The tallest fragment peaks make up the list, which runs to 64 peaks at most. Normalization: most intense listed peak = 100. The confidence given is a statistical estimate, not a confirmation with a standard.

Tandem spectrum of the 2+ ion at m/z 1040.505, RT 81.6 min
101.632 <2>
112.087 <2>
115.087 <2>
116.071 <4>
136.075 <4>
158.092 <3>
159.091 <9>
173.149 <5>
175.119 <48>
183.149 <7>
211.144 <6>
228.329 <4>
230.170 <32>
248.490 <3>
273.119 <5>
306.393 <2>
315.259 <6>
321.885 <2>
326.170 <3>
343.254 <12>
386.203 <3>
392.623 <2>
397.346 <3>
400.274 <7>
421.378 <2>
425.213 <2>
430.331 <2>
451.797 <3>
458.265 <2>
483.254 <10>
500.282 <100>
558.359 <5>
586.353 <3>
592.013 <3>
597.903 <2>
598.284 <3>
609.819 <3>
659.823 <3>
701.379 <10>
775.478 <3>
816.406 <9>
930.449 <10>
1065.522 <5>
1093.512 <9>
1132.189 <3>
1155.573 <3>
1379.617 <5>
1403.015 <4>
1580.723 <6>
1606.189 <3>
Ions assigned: 175.12 (y1) | 500.28 (y4) | 1379.62 (y11) | 343.25 (b1) | 400.27 (b2) | 586.35 (b3) | 701.38 (b4) | 816.41 (b5) | 930.45 (b6) | 1093.51 (b7) | 1580.72 (b11) | 158.09 (y1-NH3) | 273.12 (y2-NH3) | 386.20 (y3-NH3) | 483.25 (y4-NH3) | 598.28 (y5-NH3) | 315.26 (a1) | 558.36 (a3) | 1065.52 (a7) | 183.15 (int PL-CO) | 211.14 (int PL) | 326.17 (int DPL) | 112.09 (immonium R-NH3) | 136.08 (immonium Y) | 159.09 (immonium W) | 230.17 (whole tag)
Sequences that fit:
  [TMT6plex]-LGWDDNYWSVDPLDR | 99%
Formula: C92[13C]4H135N22[15N]O29; Intensity explained: 83%; Order not fixed by the main ion series: W8-D11, P12-D14

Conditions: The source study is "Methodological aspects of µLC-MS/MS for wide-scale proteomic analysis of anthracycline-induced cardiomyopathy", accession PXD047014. The analysed material came from Oryctolagus cuniculus. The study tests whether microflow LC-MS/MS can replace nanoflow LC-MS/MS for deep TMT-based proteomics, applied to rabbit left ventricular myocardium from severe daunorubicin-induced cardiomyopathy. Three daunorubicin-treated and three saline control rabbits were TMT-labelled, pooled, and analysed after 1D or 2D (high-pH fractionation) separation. The sample: strain: New Zealand White; material: left ventricular myocardium; tmt channels: daunorubicin-treated and saline control, 3 animals each. The digestion used trypsin. Peptides were fragmented with HCD and the spectra were recorded on Q Exactive.